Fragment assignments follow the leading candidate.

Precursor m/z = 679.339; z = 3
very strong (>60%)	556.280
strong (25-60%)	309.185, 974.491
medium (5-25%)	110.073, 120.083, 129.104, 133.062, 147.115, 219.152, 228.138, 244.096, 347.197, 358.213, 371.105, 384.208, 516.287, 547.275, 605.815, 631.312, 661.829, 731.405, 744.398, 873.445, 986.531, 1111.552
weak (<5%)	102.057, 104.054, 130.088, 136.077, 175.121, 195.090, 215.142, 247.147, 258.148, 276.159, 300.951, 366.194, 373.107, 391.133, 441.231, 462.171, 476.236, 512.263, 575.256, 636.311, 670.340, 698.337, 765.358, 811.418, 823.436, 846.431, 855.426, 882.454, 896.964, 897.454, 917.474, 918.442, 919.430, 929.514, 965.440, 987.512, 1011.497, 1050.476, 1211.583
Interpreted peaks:
147.12,y1 +K
358.21,y3 +PN
516.29,y5 +GT
631.31,y6 +D
744.40,y7 +L
873.45,y8 +E
986.53,y9 +I
823.44,y15^2
896.96,y16^2 +M[Oxidation]
244.10,b2 +DQ
391.13,b3 +M[Oxidation]
462.17,b4 +A
575.26,b5 +I
919.43,b8 +DKT
1050.48,b9 +M
129.10,y1-H2O
130.09,y1-NH3
855.43,y8-H2O
102.06,imm. E
104.05,imm. M
Interpretation: DQM[Oxidation]AIDKTMIELDGTPNK - 0.99
Modifications: oxidation on M3
Molecular formula: C84H142N22O32S2
Theoretical neutral mass: 2034.9602 Da
Explained intensity: 23%
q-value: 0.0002
Residues the ladder does not order: D1-Q2, D6-T8, G14-T15, P16-N17

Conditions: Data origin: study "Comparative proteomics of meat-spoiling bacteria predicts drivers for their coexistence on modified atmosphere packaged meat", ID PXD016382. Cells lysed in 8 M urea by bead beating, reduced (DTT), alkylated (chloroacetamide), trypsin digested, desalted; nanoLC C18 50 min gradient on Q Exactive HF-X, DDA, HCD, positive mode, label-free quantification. Sample conditions: material: bacterial cells; medium: meat simulation medium; time: exponential growth phase. Peptides were generated by digestion with trypsin. The fragmentation method was HCD, and the measurements were made on Q Exactive HF-X.